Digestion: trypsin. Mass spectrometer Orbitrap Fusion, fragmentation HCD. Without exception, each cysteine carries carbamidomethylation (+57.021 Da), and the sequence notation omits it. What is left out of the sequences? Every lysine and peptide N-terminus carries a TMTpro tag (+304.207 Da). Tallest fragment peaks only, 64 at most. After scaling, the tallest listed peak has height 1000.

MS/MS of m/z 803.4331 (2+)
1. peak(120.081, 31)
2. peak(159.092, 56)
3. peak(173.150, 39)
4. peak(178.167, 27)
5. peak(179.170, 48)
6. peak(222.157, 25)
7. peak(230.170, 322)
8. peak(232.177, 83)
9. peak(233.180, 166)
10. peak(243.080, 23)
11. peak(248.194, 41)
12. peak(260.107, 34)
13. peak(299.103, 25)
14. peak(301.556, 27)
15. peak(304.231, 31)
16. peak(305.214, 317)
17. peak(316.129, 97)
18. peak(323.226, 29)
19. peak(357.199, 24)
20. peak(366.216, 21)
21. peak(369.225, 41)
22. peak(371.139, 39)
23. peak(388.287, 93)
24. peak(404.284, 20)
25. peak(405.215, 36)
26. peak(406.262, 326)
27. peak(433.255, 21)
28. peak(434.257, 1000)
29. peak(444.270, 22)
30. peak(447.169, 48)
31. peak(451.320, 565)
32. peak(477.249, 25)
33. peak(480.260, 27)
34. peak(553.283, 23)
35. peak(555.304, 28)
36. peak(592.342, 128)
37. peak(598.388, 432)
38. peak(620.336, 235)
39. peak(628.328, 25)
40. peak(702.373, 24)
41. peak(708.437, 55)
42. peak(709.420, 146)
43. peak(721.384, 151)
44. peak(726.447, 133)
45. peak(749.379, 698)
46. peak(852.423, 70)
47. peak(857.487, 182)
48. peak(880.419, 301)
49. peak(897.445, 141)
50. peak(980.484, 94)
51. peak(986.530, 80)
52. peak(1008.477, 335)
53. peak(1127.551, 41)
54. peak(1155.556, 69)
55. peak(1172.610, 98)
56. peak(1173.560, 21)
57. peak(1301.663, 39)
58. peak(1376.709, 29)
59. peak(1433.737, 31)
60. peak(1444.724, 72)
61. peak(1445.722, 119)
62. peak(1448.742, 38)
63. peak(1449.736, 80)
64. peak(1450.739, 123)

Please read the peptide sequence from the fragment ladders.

From precursor m/z 803.4331 and charge 2+, the neutral mass comes to 1604.852 Da.

y ions in order from the C-terminus, measured from water plus a proton (19.018):
y1 451.320: +432.302 = K(+304.21)
y2 598.388: +147.068 = F
y3 726.447: +128.059 = Q
y4 857.487: +131.040 = M
y5 986.530: +129.043 = E
y6 1172.610: +186.080 = W
Whole peptide (MH+) minus the last y ion: 433.25 = E with the terminal +304.21

Beginning at a proton (1.007), read the b ions from the N-terminus:
b1 434.257: +433.250 = E with the terminal +304.21
b2 620.336: +186.079 = W
b3 749.379: +129.043 = E
b4 880.419: +131.040 = M
b5 1008.477: +128.058 = Q
b6 1155.556: +147.079 = F
Remaining mass between the last b ion and MH+ - H2O: 432.29 = K(+304.21)

The matched sequence, EWEMQFK, has a theoretical mass of 1604.852 Da.

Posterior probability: 0.99
Ions assigned:
m/z 120.081: immonium F
m/z 159.092: immonium W
m/z 260.107: int MQ
m/z 305.214: cleaved tag
m/z 316.129: int WE
m/z 406.262: a1
m/z 434.257: b1
m/z 447.169: int WEM
m/z 451.320: y1
m/z 592.342: a2
m/z 598.388: y2
m/z 620.336: b2
m/z 708.437: y3-H2O
m/z 709.420: y3-NH3
m/z 721.384: a3
m/z 726.447: y3
m/z 749.379: b3
m/z 852.423: a4
m/z 857.487: y4
m/z 880.419: b4
m/z 980.484: a5
m/z 986.530: y5
m/z 1008.477: b5
m/z 1127.551: a6
m/z 1155.556: b6
m/z 1172.610: y6